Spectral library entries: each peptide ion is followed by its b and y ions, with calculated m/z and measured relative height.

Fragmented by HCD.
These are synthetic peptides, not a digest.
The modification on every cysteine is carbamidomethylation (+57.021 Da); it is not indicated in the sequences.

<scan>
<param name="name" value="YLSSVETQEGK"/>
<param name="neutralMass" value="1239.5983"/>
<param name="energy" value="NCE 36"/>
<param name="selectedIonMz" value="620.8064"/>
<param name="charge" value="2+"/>
<ms2>
<peak mz="964.458" h="100" ion="y9"/>
<peak mz="691.326" h="47" ion="y6"/>
<peak mz="562.283" h="41" ion="y5"/>
<peak mz="277.155" h="35" ion="b2"/>
<peak mz="877.426" h="26" ion="y8"/>
<peak mz="204.134" h="22" ion="y2"/>
<peak mz="333.177" h="21" ion="y3"/>
<peak mz="790.394" h="21" ion="y7"/>
<peak mz="461.235" h="18" ion="y4"/>
<peak mz="1077.542" h="12" ion="y10"/>
<peak mz="147.113" h="3" ion="y1"/>
</ms2>
</scan>

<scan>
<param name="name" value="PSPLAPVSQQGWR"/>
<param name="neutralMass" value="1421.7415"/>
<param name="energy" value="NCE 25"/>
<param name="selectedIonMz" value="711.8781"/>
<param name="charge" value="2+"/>
<ms2>
<peak mz="619.836" h="100" ion="y11++"/>
<peak mz="957.490" h="78" ion="y8"/>
<peak mz="466.266" h="37" ion="b5"/>
<peak mz="1028.527" h="16" ion="y9"/>
<peak mz="663.352" h="16" ion="y12++"/>
<peak mz="395.229" h="13" ion="b4"/>
<peak mz="185.092" h="9" ion="b2"/>
<peak mz="514.767" h="9" ion="y9++"/>
<peak mz="1238.664" h="8" ion="y11"/>
<peak mz="674.337" h="7" ion="y5"/>
<peak mz="479.249" h="6" ion="y8++"/>
<peak mz="175.119" h="6" ion="y1"/>
<peak mz="761.369" h="5" ion="y6"/>
<peak mz="860.437" h="4" ion="y7"/>
<peak mz="1141.611" h="4" ion="y10"/>
<peak mz="282.145" h="3" ion="b3"/>
<peak mz="546.278" h="2" ion="y4"/>
</ms2>
</scan>

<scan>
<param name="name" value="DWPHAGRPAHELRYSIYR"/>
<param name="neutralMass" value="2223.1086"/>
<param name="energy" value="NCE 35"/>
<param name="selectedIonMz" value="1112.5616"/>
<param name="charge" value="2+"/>
<ms2>
<peak mz="175.119" h="100" ion="y1"/>
<peak mz="302.114" h="56" ion="b2"/>
<peak mz="536.225" h="27" ion="b4"/>
<peak mz="701.362" h="27" ion="y5"/>
<peak mz="338.182" h="25" ion="y2"/>
<peak mz="820.385" h="18" ion="b7"/>
<peak mz="607.262" h="15" ion="b5"/>
<peak mz="538.298" h="13" ion="y4"/>
<peak mz="970.547" h="12" ion="y7"/>
<peak mz="451.266" h="12" ion="y3"/>
<peak mz="1055.048" h="10" ion="y17++"/>
<peak mz="399.166" h="9" ion="b3"/>
<peak mz="762.384" h="8" ion="b13++"/>
<peak mz="962.008" h="7" ion="y16++"/>
</ms2>
</scan>

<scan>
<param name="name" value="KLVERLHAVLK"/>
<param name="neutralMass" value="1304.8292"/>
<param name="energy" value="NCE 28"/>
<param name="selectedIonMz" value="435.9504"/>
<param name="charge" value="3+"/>
<ms2>
<peak mz="589.374" h="100" ion="y10++"/>
<peak mz="532.832" h="62" ion="y9++"/>
<peak mz="523.827" h="32" ion="b9++"/>
<peak mz="474.293" h="25" ion="b8++"/>
<peak mz="147.113" h="24" ion="y1"/>
<peak mz="580.369" h="15" ion="b10++"/>
<peak mz="260.197" h="15" ion="y2"/>
<peak mz="483.298" h="7" ion="y8++"/>
<peak mz="242.186" h="6" ion="b2"/>
<peak mz="438.774" h="6" ion="b7++"/>
<peak mz="359.265" h="3" ion="y3"/>
<peak mz="418.777" h="3" ion="y7++"/>
<peak mz="567.361" h="2" ion="y5"/>
<peak mz="947.578" h="2" ion="b8"/>
<peak mz="965.589" h="1" ion="y8"/>
<peak mz="1046.647" h="1" ion="b9"/>
<peak mz="680.445" h="1" ion="y6"/>
<peak mz="341.255" h="1" ion="b3"/>
</ms2>
</scan>

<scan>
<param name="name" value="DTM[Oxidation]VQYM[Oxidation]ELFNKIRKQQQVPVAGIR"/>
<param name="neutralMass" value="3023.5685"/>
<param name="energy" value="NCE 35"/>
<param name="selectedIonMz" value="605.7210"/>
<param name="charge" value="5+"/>
<ms2>
<peak mz="612.383" h="100" ion="y6"/>
<peak mz="416.262" h="47" ion="y4"/>
<peak mz="175.119" h="36" ion="y1"/>
<peak mz="306.695" h="22" ion="y6++"/>
<peak mz="515.330" h="18" ion="y5"/>
<peak mz="364.117" h="17" ion="b3"/>
<peak mz="217.082" h="16" ion="b2"/>
<peak mz="345.224" h="10" ion="y3"/>
<peak mz="708.752" h="6" ion="y18+++"/>
<peak mz="628.043" h="5" ion="y16+++"/>
<peak mz="463.186" h="5" ion="b4"/>
<peak mz="665.737" h="5" ion="y17+++"/>
<peak mz="288.203" h="4" ion="y2"/>
<peak mz="868.026" h="4" ion="y15++"/>
<peak mz="757.763" h="4" ion="y19+++"/>
<peak mz="746.957" h="3" ion="y13++"/>
<peak mz="941.560" h="3" ion="y16++"/>
<peak mz="812.118" h="3" ion="y20+++"/>
<peak mz="548.317" h="3" ion="y10++"/>
<peak mz="711.451" h="2" ion="y7"/>
<peak mz="498.307" h="1" ion="y13+++"/>
</ms2>
</scan>

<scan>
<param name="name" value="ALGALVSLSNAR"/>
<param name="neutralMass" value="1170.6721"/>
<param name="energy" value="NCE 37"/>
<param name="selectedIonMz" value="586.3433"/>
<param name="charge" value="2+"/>
<ms2>
<peak mz="647.347" h="100" ion="y6"/>
<peak mz="746.416" h="91" ion="y7"/>
<peak mz="242.150" h="75" ion="b3"/>
<peak mz="987.558" h="64" ion="y10"/>
<peak mz="859.500" h="52" ion="y8"/>
<peak mz="313.187" h="41" ion="b4"/>
<peak mz="185.128" h="40" ion="b2"/>
<peak mz="560.315" h="20" ion="y5"/>
<peak mz="175.119" h="20" ion="y1"/>
<peak mz="447.231" h="17" ion="y4"/>
<peak mz="426.271" h="8" ion="b5"/>
<peak mz="930.537" h="7" ion="y9"/>
</ms2>
</scan>

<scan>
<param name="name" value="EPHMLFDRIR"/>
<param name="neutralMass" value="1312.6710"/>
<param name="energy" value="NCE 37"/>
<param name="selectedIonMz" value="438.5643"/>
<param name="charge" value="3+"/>
<ms2>
<peak mz="475.766" h="100" ion="y7++"/>
<peak mz="410.245" h="56" ion="y6++"/>
<peak mz="175.119" h="47" ion="y1"/>
<peak mz="222.656" h="44" ion="y3++"/>
<peak mz="544.295" h="39" ion="y8++"/>
<peak mz="288.203" h="18" ion="y2"/>
<peak mz="353.703" h="14" ion="y5++"/>
<peak mz="444.304" h="12" ion="y3"/>
<peak mz="706.399" h="6" ion="y5"/>
<peak mz="819.484" h="6" ion="y6"/>
<peak mz="280.169" h="5" ion="y4++"/>
<peak mz="950.524" h="3" ion="y7"/>
<peak mz="559.331" h="3" ion="y4"/>
<peak mz="592.821" h="2" ion="y9++"/>
</ms2>
</scan>

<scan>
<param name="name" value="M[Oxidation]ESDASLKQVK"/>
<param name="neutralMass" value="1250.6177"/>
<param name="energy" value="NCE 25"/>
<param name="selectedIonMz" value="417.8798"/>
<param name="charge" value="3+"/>
<ms2>
<peak mz="488.277" h="100" ion="y9++"/>
<peak mz="387.248" h="60" ion="y7++"/>
<peak mz="552.798" h="37" ion="y10++"/>
<peak mz="444.761" h="22" ion="y8++"/>
<peak mz="351.729" h="21" ion="y6++"/>
<peak mz="147.113" h="19" ion="y1"/>
<peak mz="502.335" h="14" ion="y4"/>
<peak mz="308.213" h="11" ion="y5++"/>
<peak mz="374.240" h="9" ion="y3"/>
<peak mz="277.085" h="7" ion="b2"/>
<peak mz="479.144" h="7" ion="b4"/>
<peak mz="702.451" h="6" ion="y6"/>
<peak mz="615.419" h="5" ion="y5"/>
<peak mz="251.671" h="5" ion="y4++"/>
<peak mz="246.181" h="3" ion="y2"/>
<peak mz="503.729" h="3" ion="b9++"/>
</ms2>
</scan>

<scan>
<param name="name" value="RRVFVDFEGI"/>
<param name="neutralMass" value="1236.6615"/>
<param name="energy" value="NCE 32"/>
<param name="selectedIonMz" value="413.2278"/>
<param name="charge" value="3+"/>
<ms2>
<peak mz="387.224" h="100" ion="b6++"/>
<peak mz="525.280" h="15" ion="b8++"/>
<peak mz="132.102" h="14" ion="y1"/>
<peak mz="460.759" h="13" ion="b7++"/>
<peak mz="553.791" h="12" ion="b9++"/>
<peak mz="189.123" h="9" ion="y2"/>
<peak mz="329.711" h="3" ion="b5++"/>
<peak mz="280.177" h="2" ion="b4++"/>
<peak mz="773.442" h="1" ion="b6"/>
<peak mz="157.108" h="1" ion="b2++"/>
<peak mz="920.510" h="1" ion="b7"/>
</ms2>
</scan>

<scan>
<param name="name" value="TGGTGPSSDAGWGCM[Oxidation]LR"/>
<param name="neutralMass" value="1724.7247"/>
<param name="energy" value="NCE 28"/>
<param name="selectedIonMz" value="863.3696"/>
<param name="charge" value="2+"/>
<ms2>
<peak mz="652.291" h="100" ion="y5"/>
<peak mz="705.300" h="94" ion="y13++"/>
<peak mz="676.790" h="92" ion="y12++"/>
<peak mz="895.391" h="87" ion="y7"/>
<peak mz="966.428" h="57" ion="y8"/>
<peak mz="1352.572" h="55" ion="y12"/>
<peak mz="1081.455" h="45" ion="y9"/>
<peak mz="1168.487" h="42" ion="y10"/>
<peak mz="784.335" h="40" ion="y15++"/>
<peak mz="838.370" h="35" ion="y6"/>
<peak mz="755.824" h="29" ion="y14++"/>
<peak mz="1409.594" h="26" ion="y13"/>
<peak mz="374.167" h="19" ion="b5"/>
<peak mz="760.311" h="17" ion="b9"/>
<peak mz="175.119" h="17" ion="y1"/>
<peak mz="1255.519" h="16" ion="y11"/>
<peak mz="812.846" h="15" ion="y16++"/>
<peak mz="317.146" h="15" ion="b4"/>
<peak mz="595.269" h="15" ion="y4"/>
<peak mz="216.098" h="13" ion="b3"/>
<peak mz="435.238" h="10" ion="y3"/>
<peak mz="159.076" h="10" ion="b2"/>
<peak mz="1074.449" h="9" ion="b12"/>
<peak mz="288.203" h="7" ion="y2"/>
<peak mz="645.284" h="7" ion="b8"/>
<peak mz="888.369" h="6" ion="b11"/>
<peak mz="558.252" h="5" ion="b7"/>
<peak mz="628.263" h="3" ion="y11++"/>
<peak mz="471.220" h="3" ion="b6"/>
<peak mz="584.747" h="1" ion="y10++"/>
<peak mz="1291.501" h="1" ion="b14"/>
</ms2>
</scan>